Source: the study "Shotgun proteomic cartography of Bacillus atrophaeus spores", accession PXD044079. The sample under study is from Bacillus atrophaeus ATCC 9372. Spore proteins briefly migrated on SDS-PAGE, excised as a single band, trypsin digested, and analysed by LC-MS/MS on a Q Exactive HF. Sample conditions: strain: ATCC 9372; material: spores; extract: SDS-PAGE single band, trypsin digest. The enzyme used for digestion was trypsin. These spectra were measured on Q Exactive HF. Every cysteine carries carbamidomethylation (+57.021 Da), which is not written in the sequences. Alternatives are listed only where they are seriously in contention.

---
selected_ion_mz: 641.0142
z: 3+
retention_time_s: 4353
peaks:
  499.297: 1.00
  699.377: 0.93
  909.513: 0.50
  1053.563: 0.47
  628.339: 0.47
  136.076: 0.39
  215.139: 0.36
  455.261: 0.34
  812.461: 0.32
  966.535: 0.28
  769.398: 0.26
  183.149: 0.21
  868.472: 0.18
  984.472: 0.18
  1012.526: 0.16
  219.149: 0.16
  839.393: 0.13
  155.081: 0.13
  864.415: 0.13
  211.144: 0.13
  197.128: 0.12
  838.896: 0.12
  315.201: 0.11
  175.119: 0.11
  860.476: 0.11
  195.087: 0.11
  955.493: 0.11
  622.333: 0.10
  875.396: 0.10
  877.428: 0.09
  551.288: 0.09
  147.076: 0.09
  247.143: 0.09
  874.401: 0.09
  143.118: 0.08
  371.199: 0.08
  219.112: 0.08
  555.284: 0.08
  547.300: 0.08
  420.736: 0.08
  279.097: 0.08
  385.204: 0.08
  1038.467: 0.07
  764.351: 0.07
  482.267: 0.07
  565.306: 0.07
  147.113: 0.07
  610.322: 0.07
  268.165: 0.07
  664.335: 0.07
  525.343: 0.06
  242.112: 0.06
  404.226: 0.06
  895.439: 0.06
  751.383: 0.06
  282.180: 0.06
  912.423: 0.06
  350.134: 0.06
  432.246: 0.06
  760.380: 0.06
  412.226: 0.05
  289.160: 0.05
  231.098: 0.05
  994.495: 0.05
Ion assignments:
175.119  y1
289.160  y2
499.297  y4
628.339  y5
699.377  y6
812.461  y7
909.513  y8
455.261  y8++
966.535  y9
1053.563  y10
195.087  b2
551.288  b5
622.333  b6
769.398  b7
385.204  b7++
868.472  b8
955.493  b9
1012.526  b10
555.284  b11++
482.267  y4-NH3
610.322  y5-H2O
751.383  b7-H2O
155.081  internal GP
183.149  internal PL-CO
211.144  internal PL
219.112  internal AF
219.149  internal FV-CO
242.112  internal SGP
247.143  internal FV
268.165  internal GPL
282.180  internal PLA
Top hit: GHKDIAFVSGPLAEPINR
Posterior probability: 99%
Theoretical neutral mass: 1920.0217 Da | Intensity explained: 67% | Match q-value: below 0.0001 | Residues whose order the peaks leave open: G1-H2, K3-I5, P15-I16